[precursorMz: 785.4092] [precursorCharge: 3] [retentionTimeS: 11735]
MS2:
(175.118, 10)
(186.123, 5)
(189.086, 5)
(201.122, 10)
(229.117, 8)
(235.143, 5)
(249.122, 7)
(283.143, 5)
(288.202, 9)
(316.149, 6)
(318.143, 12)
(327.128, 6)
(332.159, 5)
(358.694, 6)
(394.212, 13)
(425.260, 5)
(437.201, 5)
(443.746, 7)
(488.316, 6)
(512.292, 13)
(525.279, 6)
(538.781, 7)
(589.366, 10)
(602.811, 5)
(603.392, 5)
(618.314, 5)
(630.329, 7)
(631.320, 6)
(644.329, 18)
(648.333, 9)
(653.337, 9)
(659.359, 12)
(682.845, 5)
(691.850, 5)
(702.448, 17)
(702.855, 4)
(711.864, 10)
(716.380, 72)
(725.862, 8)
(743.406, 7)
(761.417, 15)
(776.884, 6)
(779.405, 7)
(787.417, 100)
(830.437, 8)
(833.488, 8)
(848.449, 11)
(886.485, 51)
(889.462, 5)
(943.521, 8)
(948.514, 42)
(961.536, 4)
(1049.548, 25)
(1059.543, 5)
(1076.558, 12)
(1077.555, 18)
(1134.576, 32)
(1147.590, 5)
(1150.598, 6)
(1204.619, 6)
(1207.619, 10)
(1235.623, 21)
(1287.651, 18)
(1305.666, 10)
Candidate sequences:
#1 EVYK[+57.0215]ALSIDAGTYVAGFSHLR | likely, 70%
#2 none of these | unlikely, 30%
Neutral mass: 2353.206 Da
Explained peaks:
175.12  y1
201.12  a2
229.12  b2
288.20  y2
316.15  SID internal
358.69  y6^2+
394.21  y7^2+
425.26  y3
443.75  y8^2+
512.29  y4
525.28  y9^2+
538.78  b9^2+
602.81  b11^2+
644.33  b12-H2O^2+
648.33  b5
653.34  b12^2+
659.36  y5
716.38  y6
725.86  b13-H2O^2+
743.41  b6-H2O
761.42  b6
779.41  precursor-H2O^3+
787.42  y7
830.44  b7-H2O
848.45  b7
886.49  y8
889.46  y17^2+
943.52  b8-H2O
961.54  b8
1049.55  y9
1076.56  b9
1147.59  b10
1150.60  y10
1204.62  b11
1207.62  y11
1287.65  b12-H2O
1305.67  b12

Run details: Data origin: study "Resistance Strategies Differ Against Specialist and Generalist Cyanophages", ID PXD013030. Experimental condition: organism: Synechococcus; treatment: cyanophage infection. The protease here was trypsin. Instrument: Q Exactive, HCD.